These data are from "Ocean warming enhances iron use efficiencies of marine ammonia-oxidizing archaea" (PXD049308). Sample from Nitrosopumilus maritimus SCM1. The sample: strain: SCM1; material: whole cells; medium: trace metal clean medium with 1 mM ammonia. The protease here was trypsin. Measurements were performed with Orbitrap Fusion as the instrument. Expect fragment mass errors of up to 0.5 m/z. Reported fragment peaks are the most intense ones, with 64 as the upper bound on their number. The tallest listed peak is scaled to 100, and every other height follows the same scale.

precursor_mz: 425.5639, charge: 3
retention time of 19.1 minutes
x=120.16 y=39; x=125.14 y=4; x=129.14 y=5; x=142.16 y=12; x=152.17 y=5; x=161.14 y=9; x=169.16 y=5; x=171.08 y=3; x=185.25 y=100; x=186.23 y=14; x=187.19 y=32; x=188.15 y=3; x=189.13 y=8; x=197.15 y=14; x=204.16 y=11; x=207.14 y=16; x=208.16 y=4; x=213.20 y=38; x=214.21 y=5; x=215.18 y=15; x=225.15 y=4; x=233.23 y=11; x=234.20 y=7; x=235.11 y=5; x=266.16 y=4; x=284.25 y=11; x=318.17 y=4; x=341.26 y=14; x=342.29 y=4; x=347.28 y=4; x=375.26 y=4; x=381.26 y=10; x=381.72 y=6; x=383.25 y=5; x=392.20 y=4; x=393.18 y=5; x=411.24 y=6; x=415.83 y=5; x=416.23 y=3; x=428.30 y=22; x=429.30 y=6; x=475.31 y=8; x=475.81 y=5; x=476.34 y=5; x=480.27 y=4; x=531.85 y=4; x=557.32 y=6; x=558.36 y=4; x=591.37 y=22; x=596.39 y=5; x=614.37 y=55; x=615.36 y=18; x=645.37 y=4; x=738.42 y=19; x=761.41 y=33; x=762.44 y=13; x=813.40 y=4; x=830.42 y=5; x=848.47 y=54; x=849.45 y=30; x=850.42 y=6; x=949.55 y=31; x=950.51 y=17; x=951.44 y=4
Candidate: LVLTSFGESHGK
Estimated confidence: very strong
Lower-ranked matches: none found
Mods: none
Formula: C57H91N15O18
Calculated monoisotopic mass: 1273.6667 Da
Intensity explained: 67%
Protein's organism: Nitrosopumilus maritimus
Precursor neutral mass: 1273.670 Da
Fragment ions:
  204.16 y2 +GK
  341.26 y3 +H
  428.30 y4 +S
  557.32 y5 +E
  614.37 y6 +G
  761.41 y7 +F
  381.26 y7²⁺
  848.47 y8 +S
  949.55 y9 +T
  475.31 y9²⁺
  531.85 y10²⁺ +L
  213.20 b2 +LV
  129.14 y1-H2O
  187.19 y2-NH3
  411.24 y4-NH3
  596.39 y6-H2O
  830.42 y8-H2O
  185.25 a2
  120.16 Imm-F
  429.30 y4 M+1
  615.36 y6 M+1
  762.44 y7 M+1
  849.45 y8 M+1
  950.51 y9 M+1